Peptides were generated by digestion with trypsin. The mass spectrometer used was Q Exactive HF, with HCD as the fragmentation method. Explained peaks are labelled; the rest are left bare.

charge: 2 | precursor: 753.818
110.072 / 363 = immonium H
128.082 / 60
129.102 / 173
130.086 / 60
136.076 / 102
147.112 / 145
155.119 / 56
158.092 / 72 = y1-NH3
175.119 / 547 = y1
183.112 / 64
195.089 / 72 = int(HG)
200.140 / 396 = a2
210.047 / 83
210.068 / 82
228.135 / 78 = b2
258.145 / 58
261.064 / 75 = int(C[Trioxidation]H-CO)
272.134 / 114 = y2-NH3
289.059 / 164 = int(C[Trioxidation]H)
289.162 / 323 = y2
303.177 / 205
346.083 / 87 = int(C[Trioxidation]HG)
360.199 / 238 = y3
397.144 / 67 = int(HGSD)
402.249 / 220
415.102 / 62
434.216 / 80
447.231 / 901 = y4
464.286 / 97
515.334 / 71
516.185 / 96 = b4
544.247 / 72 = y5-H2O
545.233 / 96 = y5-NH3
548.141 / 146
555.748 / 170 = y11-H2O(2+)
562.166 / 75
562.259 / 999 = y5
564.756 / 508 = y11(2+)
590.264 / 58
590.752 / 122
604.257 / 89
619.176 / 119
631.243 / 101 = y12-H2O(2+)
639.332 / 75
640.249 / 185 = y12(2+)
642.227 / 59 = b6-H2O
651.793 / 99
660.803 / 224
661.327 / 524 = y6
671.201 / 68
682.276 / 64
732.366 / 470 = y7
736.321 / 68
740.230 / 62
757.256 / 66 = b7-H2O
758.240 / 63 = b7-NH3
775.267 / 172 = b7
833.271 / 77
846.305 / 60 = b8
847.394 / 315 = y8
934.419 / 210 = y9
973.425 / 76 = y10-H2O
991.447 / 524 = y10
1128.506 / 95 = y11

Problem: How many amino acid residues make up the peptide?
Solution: 14 residues in total.

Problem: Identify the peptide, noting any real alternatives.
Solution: NIC[Trioxidation]HGSDAVDSANR
Match confidence: 90%

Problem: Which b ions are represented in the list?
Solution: b2, b4, b7 and b8.

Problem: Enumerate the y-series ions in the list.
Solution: y1, y2, y3, y4, y5, y6, y7, y8, y9, y10, y11 and y12.